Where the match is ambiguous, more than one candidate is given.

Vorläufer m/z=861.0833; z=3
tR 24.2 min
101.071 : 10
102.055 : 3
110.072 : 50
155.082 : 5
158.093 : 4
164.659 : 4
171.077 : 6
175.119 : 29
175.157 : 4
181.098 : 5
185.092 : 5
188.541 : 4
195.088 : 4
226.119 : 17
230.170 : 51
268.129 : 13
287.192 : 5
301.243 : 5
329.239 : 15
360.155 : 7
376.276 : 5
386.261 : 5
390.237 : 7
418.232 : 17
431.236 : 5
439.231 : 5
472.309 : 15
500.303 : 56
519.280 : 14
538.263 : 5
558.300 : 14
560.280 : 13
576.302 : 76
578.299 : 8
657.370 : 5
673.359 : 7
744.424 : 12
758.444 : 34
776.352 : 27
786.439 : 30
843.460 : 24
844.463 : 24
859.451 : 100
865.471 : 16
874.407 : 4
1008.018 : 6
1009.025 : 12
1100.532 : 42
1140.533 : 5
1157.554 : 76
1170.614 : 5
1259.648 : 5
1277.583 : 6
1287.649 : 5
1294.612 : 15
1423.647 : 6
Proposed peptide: [+229.1629]-VGNPFDPTTEHGPQVSEEQQR
How sure: 99%
Could also be: n/a
Mods: a TMT 6/10/11-plex tag on the N-terminus; Formula: C107[13C]4H170N31[15N]O39; Mass error: -4.9 ppm; Explained intensity: 62%; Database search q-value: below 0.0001; Source protein: Retinal dehydrogenase 2 (aldh1a2, Q90XS8); Location: 349-369
Annotated peaks: immonium Q = 101.071 | immonium E = 102.055 | immonium H = 110.072 | internal GP = 155.082 | y1-17 = 158.093 | y1 = 175.119 | internal HG = 195.088 | internal PQ = 226.119 | tag ion = 230.170 | a1 = 301.243 | b1 = 329.239 | internal PFD = 360.155 | b2 = 386.261 | y3 = 431.236 | a3 = 472.309 | b3 = 500.303 | y4 = 560.280 | b5 = 744.424 | y6 = 776.352 | b6 = 859.451 | y9 = 1100.532 | y10-17 = 1140.533 | y10 = 1157.554 | a10 = 1259.648 | y11-17 = 1277.583 | b10 = 1287.649 | y11 = 1294.612 | y12 = 1423.647

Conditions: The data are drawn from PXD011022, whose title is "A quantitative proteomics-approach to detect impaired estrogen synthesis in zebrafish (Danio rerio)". The biological source of the sample is Danio rerio. Protease for the digest: trypsin. Note that the instrument was Q Exactive.